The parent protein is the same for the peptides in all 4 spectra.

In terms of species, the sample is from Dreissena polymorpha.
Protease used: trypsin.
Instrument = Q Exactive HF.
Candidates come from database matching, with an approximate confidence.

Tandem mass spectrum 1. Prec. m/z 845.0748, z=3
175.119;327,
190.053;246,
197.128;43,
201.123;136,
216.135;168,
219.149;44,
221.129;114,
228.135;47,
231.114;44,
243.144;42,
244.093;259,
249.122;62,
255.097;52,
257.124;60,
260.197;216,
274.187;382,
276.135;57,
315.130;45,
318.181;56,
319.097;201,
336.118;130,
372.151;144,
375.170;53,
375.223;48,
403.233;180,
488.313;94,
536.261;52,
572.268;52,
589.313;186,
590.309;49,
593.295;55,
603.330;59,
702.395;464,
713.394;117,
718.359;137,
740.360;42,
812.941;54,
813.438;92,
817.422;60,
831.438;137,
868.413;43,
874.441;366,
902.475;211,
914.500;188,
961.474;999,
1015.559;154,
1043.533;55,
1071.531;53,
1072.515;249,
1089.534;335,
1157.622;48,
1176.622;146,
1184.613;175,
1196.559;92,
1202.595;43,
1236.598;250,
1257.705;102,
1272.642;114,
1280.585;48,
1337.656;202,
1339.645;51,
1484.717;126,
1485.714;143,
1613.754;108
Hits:
1. GAQDYGLSKEFTFQSGDLWEVR (confidence 99%)
Peak annotations:
* 175.119 = y(1)
* 274.187 = y(2)
* 403.233 = y(3)
* 589.313 = y(4)
* 702.395 = y(5)
* 817.422 = y(6)
* 874.441 = y(7)
* 961.474 = y(8)
* 1089.534 = y(9)
* 1236.598 = y(10)
* 1337.656 = y(11)
* 1484.717 = y(12)
* 1613.754 = y(13)
* 257.124 = b(3)
* 372.151 = b(4)
* 1196.559 = b(11)
* 1071.531 = y(9)-H2O
* 1072.515 = y(9)-NH3
* 536.261 = y(9)-H2O++
* 1280.585 = b(12)-NH3
* 201.123 = internal LS
* 216.135 = internal SK
* 221.129 = internal FT-CO
* 231.114 = internal FT-H2O
* 244.093 = internal QD
* 249.122 = internal FT
* 276.135 = internal FQ
* 315.130 = internal AQD
* 336.118 = internal DYG
* 1485.714 = y(12) 13C

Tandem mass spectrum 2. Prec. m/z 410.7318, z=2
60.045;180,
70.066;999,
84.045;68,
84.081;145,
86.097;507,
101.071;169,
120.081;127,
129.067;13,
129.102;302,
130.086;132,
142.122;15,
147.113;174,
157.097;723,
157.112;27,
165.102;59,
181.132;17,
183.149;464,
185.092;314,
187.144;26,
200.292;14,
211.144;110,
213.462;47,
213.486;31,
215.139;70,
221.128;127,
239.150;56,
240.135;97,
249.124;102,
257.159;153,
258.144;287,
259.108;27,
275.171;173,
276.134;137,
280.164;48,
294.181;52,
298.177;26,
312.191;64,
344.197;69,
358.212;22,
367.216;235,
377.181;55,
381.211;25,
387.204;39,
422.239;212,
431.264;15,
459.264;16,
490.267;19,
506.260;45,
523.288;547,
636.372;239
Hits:
1. SPITFQK (confidence 99%)
Peak annotations:
* 147.113 = y(1)
* 275.171 = y(2)
* 422.239 = y(3)
* 523.288 = y(4)
* 636.372 = y(5)
* 367.216 = y(6)++
* 185.092 = b(2)
* 298.177 = b(3)
* 129.102 = y(1)-H2O
* 130.086 = y(1)-NH3
* 257.159 = y(2)-H2O
* 258.144 = y(2)-NH3
* 506.260 = y(4)-NH3
* 358.212 = y(6)-H2O++
* 280.164 = b(3)-H2O
* 381.211 = b(4)-H2O
* 60.045 = a(1)
* 157.097 = a(2)
* 183.149 = internal PI-CO
* 187.144 = internal IT-CO
* 211.144 = internal PI
* 215.139 = internal IT
* 221.128 = internal TF-CO
* 249.124 = internal TF
* 276.134 = internal FQ
* 294.181 = internal PIT-H2O
* 312.191 = internal PIT
* 377.181 = internal TFQ
* 459.264 = internal PITF
* 490.267 = internal ITFQ
* 70.066 = imm(P)
* 84.045 = imm(Q-NH3)
* 84.081 = imm(K-NH3)
* 86.097 = imm(L/I)
* 101.071 = imm(Q)
* 120.081 = imm(F)

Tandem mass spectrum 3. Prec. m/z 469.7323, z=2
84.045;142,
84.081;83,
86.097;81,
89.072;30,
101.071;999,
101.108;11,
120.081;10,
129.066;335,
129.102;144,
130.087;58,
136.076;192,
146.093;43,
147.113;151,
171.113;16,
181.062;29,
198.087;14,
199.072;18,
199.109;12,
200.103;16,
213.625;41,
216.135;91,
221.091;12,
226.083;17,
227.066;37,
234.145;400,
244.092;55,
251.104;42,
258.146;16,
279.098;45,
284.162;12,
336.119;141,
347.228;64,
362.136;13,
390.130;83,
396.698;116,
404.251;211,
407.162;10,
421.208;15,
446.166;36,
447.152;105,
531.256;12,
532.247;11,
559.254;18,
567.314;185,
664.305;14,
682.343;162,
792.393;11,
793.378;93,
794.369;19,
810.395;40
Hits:
1. GAQDYGLSK (confidence 99%)
Peak annotations:
* 147.113 = y(1)
* 234.145 = y(2)
* 347.228 = y(3)
* 404.251 = y(4)
* 567.314 = y(5)
* 284.162 = y(5)++
* 682.343 = y(6)
* 810.395 = y(7)
* 129.066 = b(2)
* 129.102 = y(1)-H2O
* 130.087 = y(1)-NH3
* 216.135 = y(2)-H2O
* 792.393 = y(7)-H2O
* 793.378 = y(7)-NH3
* 396.698 = y(7)-H2O++
* 101.071 = a(2)
* 171.113 = internal GL
* 200.103 = internal AQ
* 221.091 = internal YG
* 244.092 = internal QD
* 251.104 = internal DY-CO
* 258.146 = internal GLS
* 279.098 = internal DY
* 336.119 = internal DYG
* 421.208 = internal YGLS
* 84.045 = imm(Q-NH3)
* 84.081 = imm(K-NH3)
* 86.097 = imm(L/I)
* 101.108 = imm(K)
* 136.076 = imm(Y)

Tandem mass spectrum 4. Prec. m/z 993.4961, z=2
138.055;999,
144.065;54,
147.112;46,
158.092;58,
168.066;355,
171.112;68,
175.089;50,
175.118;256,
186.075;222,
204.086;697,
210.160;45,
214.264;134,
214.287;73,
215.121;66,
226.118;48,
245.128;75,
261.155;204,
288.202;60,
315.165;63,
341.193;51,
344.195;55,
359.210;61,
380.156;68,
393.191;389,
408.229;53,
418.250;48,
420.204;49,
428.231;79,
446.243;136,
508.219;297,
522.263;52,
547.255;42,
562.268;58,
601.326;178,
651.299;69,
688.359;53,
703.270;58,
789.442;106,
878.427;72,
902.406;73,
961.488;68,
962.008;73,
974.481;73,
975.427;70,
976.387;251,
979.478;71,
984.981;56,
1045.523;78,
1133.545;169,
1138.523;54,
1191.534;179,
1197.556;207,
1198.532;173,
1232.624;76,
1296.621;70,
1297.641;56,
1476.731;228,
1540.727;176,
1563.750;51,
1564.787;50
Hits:
1. KVMSPFVAM[+15.9949]TNIENFNK (confidence 99%)
Peak annotations:
* 147.112 = y(1)
* 261.155 = y(2)
* 408.229 = y(3)
* 522.263 = y(4)
* 651.299 = y(5)
* 878.427 = y(7)
* 979.478 = y(8)
* 1197.556 = y(10)
* 1296.621 = y(11)
* 1540.727 = y(13)
* 359.210 = b(3)
* 446.243 = b(4)
* 789.442 = b(7)
* 961.488 = y(8)-H2O
* 1232.624 = y(11)-CH4SO
* 210.160 = b(2)-H2O
* 428.231 = b(4)-H2O
* 418.250 = a(4)
* 984.981 = precursor-NH3++
* 344.195 = internal PFV
* 562.268 = internal PFVAM[+15.9949]

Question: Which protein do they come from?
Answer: Calponin-homology (CH) domain-containing protein (DPMN_010357, A0A9D4S1G5).

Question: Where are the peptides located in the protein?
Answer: SPITFQK (83-89), KVMSPFVAMTNIENFNK (90-106), GAQDYGLSK (107-115), GAQDYGLSKEFTFQSGDLWEVR (107-128).

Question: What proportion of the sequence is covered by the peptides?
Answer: 46 of the 166 residues, or 28%.